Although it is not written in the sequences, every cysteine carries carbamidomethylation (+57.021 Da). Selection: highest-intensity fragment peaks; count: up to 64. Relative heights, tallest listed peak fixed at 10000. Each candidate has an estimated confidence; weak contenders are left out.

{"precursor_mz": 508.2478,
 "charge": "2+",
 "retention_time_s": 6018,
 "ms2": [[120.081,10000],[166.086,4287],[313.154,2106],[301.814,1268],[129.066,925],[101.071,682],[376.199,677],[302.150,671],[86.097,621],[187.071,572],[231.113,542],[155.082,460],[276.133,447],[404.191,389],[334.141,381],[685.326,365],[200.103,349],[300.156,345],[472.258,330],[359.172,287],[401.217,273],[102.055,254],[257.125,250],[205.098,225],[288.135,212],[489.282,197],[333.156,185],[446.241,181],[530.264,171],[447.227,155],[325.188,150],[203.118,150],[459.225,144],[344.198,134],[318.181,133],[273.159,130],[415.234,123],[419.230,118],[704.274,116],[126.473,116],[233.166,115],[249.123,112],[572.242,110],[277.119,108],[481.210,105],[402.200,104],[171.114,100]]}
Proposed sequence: GAAGFLGEFF - high, 99%
Precursor mass error: -0.0 ppm; Share of listed intensity explained: 78%; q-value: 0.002; Cleavage: one end was not made by the enzyme; Residues whose order the peaks leave open: G1-A2, L6-E8
Assignments: 166.086 is y1, 313.154 is y2, 129.066 is b2, 200.103 is b3, 257.125 is b4, 404.191 is b5, 481.210 is y4-H2O, 685.326 is b8-H2O, 101.071 is a2, 376.199 is a5, 171.114 is internal LG, 187.071 is internal GE, 205.098 is internal GF, 249.123 is internal EF-CO, 276.133 is internal AGF, 277.119 is internal EF, 300.156 is internal LGE, 318.181 is internal GFL, 334.141 is internal GEF, 86.097 is immonium L/I, 102.055 is immonium E, 120.081 is immonium F

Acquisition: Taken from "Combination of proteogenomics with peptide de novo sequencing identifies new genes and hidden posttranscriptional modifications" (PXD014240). Derived from Sordaria macrospora. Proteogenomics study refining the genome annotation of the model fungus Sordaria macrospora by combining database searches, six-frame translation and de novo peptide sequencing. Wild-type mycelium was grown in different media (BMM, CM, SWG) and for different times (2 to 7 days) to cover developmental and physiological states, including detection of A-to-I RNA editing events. Sample details: strain: R19027 (wild type); genotype: wild type; genome: PRJNA391581; material: mycelium; time: 7 days; medium: BMM liquid medium; method: trypsin digestion, pH 8. Digestion enzyme: trypsin.